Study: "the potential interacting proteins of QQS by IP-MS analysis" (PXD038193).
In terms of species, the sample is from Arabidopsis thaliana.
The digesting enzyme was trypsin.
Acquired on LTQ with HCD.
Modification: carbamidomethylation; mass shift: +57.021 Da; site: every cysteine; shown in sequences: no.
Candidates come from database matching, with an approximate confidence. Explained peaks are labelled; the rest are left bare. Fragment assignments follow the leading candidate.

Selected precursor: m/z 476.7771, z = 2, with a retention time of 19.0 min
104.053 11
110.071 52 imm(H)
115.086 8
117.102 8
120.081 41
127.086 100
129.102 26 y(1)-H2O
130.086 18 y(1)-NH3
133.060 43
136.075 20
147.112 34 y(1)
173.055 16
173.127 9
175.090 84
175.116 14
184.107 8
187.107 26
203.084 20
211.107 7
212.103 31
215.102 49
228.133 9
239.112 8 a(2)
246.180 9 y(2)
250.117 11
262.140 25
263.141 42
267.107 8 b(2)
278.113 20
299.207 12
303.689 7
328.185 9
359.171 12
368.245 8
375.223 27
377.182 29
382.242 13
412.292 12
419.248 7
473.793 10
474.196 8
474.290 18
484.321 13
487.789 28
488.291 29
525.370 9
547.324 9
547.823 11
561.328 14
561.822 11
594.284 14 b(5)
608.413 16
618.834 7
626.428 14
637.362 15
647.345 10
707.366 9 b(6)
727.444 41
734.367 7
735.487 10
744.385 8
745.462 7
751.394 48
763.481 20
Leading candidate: HEVDLLVK (0.90)
Modified residues: none
Cleavages seen: 4 of 7
Taxon: Arabidopsis thaliana
Precursor neutral mass: 951.540 Da